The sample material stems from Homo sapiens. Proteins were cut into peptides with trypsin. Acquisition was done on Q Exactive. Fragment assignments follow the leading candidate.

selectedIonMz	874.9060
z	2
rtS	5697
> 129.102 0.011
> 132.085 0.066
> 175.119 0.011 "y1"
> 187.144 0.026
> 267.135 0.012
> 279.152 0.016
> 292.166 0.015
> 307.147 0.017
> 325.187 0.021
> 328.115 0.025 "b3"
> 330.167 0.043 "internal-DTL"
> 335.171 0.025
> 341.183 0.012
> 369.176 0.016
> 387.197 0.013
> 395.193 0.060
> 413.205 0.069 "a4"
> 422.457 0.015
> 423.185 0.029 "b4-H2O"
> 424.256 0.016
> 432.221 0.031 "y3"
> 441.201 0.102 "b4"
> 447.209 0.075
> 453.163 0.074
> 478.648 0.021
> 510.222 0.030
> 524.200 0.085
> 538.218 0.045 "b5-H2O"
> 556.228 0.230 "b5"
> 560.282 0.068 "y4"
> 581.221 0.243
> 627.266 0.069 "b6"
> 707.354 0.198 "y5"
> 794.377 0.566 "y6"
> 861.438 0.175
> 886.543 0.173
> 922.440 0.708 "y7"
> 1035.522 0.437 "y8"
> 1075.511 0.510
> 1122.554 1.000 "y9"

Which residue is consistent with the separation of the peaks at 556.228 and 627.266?
The match is alanine (A): gap 71.038, residue mass 71.037.

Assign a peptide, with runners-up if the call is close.
[Gln->pyro-Glu]-QDTLDASLQSFQQER (0.99)

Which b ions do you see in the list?
b3, b4, b5 and b6.

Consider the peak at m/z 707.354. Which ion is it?
m/z 707.354, ion y5, the last 5 residues (FQQER), charge 1+.

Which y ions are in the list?
y1, y3, y4, y5, y6, y7, y8 and y9.